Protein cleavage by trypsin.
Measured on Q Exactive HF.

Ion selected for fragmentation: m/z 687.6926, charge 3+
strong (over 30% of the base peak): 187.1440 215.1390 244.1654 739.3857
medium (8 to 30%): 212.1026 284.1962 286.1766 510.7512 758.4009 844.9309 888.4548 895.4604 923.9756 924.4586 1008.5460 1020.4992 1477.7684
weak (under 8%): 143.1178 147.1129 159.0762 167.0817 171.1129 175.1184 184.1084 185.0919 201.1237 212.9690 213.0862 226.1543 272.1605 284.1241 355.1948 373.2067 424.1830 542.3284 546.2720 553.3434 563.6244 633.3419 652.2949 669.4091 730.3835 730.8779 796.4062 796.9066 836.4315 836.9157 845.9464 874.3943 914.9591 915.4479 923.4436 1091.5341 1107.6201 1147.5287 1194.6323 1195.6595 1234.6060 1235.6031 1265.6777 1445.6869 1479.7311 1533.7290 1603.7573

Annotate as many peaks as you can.
147.1129 y1 +K, 244.1654 y2 +P, 542.3284 y5 +QGL, 758.4009 y7 +TD, 895.4604 y8 +H, 1008.5460 y9 +L, 1107.6201 y10 +V, 1194.6323 y11 +S, 1265.6777 y12 +A, 633.3419 y12(2+), 1477.7684 y14 +PD, 739.3857 y14(2+), 796.4062 y15(2+) +N, 844.9309 y16(2+) +P, 888.4548 y17(2+) +S, 923.9756 y18(2+) +A, 215.1390 b2 +TL, 286.1766 b3 +A, 373.2067 b4 +S, 226.1543 y2-H2O, 730.3835 y14-H2O(2+), 730.8779 y14-NH3(2+), 836.4315 y16-NH3(2+), 914.9591 y18-H2O(2+), 915.4479 y18-NH3(2+), 355.1948 b4-H2O, 187.1440 a2, 143.1178 internal-GL-CO, 159.0762 internal-AS, 167.0817 internal-SP-H2O, 171.1129 internal-GL, 184.1084 internal-PN-CO, 185.0919 internal-SP, 212.1026 internal-PN, 213.0862 internal-PD, 272.1605 internal-LAS, 284.1241 internal-PDA, 424.1830 internal-PNPD, 796.9066 y15(2+) 13C

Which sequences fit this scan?
TLASPNPDASVLHTDQGLPK, 0.99

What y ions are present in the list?
y1, y2, y5, y7, y8, y9, y10, y11, y12, y14, y15, y16, y17 and y18.

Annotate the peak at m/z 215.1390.
Ion b2 is the peak at m/z 215.1390: the first 2 residues (TL), charge 1+.

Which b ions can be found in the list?
b2, b3 and b4.